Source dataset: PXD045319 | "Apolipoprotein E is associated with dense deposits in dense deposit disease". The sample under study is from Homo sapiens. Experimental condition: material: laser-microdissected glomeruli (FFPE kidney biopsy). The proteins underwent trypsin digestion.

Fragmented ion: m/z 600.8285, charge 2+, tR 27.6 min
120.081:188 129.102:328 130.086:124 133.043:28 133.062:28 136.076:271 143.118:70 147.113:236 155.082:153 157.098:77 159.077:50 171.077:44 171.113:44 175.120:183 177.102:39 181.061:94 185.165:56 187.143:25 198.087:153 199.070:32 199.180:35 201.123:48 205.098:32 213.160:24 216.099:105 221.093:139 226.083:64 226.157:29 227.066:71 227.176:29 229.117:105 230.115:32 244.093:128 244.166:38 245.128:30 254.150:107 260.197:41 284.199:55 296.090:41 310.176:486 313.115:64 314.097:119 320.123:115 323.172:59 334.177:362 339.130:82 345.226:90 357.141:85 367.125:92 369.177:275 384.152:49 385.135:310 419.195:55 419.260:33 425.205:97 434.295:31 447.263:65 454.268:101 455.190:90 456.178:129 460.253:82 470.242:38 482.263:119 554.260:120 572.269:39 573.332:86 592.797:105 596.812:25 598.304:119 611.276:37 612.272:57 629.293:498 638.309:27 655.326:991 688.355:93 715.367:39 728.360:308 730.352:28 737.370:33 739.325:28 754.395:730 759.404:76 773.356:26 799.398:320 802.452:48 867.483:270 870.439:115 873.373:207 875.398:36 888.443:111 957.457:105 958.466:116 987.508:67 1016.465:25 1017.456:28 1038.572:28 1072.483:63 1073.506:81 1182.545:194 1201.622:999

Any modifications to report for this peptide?
No, none to report.

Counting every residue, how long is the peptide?
12 residues in total.

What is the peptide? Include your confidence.
YGLLVGGAASHR - 0.99

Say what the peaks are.
imm. Y (136.076) | y_1 (175.120) | b_2 (221.093) | int. AAS (230.115) | int. GLL (284.199) | b_3 (334.177) | b_4 (447.263) | y_4 (470.242) | y_10-NH3++ (482.263) | y_6 (598.304) | y_7-NH3 (638.309) | y_7 (655.326) | y_8-NH3 (737.370) | y_8 (754.395) | b_9 (802.452) | y_9 (867.483)
Likely co-fragmented peptide: QDSAAVGFDYK [z=2] - y_1 (147.113) | b_2 (244.093) | y_2 (310.176) | y_3 (425.205) | b_6 (572.269) | b_7 (629.293) | y_6 (728.360) | y_7 (799.398) | y_8 (870.439)